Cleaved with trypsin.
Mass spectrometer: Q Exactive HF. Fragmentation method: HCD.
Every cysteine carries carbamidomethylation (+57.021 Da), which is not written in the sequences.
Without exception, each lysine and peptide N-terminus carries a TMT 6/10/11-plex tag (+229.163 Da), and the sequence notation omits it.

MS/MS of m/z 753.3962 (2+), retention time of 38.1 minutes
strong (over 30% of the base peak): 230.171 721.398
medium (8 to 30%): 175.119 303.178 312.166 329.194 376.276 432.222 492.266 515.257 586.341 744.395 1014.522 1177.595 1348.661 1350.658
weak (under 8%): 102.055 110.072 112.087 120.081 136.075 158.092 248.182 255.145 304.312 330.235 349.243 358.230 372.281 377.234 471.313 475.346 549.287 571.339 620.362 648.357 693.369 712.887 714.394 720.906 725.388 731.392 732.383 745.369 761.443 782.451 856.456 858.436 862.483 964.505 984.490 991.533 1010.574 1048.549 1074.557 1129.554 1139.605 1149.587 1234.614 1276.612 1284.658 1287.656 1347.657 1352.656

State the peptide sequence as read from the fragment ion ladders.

The neutral mass is 1504.778 Da for the 2+ precursor at m/z 753.3962.

y series, C-terminal residue first, counted from water plus a proton (19.018):
y1 175.119: +156.101 = R
y3 329.194: +154.075 = a gap that fits G + P (order open)
y(n) 515.257: +186.063 = a gap that fits W, or A + D, or E + G (order open)
y(n) 858.436: +343.179 = unidentified residues
y(n) 1014.522: +156.086 = a gap that fits R, or G + V (order open)
y(n) 1129.554: +115.032 = D
Taking the last y ion from MH+ leaves 376.23 = F with the terminal +229.16

b series, read from the N-terminus, beginning at a proton (1.007):
b1 377.234: +376.227 = F with the terminal +229.16
b2 492.266: +115.032 = D
b3 549.287: +57.021 = G
b4 648.357: +99.070 = V
b5 761.443: +113.086 = L/I
b6 862.483: +101.040 = T
b7 991.533: +129.050 = E
b8 1048.549: +57.016 = G
b9 1177.595: +129.046 = E
b10 1234.614: +57.019 = G
Difference between MH+ less water and the last b ion: 253.16 = a gap that fits P + R (order open)

From b 1234.614, y 175.119 and the neutral mass: 97.06 = P

The peptide in the match is FDGVLTEGEGPR, at 1504.772 Da by calculation. The ladders do not distinguish L from I.

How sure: very high, 99%
Peaks accounted for: 230.171 is tag ion; 329.194 is y3; 492.266 is b2; 1014.522 is y10; 515.257 is y5; 175.119 is y1; 1177.595 is b9; 744.395 is precursor-H2O++; 312.166 is y3-NH3; 991.533 is b7; 648.357 is b4; 255.145 is y2-NH3; 1129.554 is y11; 761.443 is b5; 377.234 is b1; 120.081 is imm. F; 862.483 is b6; 858.436 is y8; 549.287 is b3; 112.087 is imm. R-NH3; 620.362 is a4; 349.243 is a1; 102.055 is imm. E; 1234.614 is b10; 1048.549 is b8; 158.092 is y1-NH3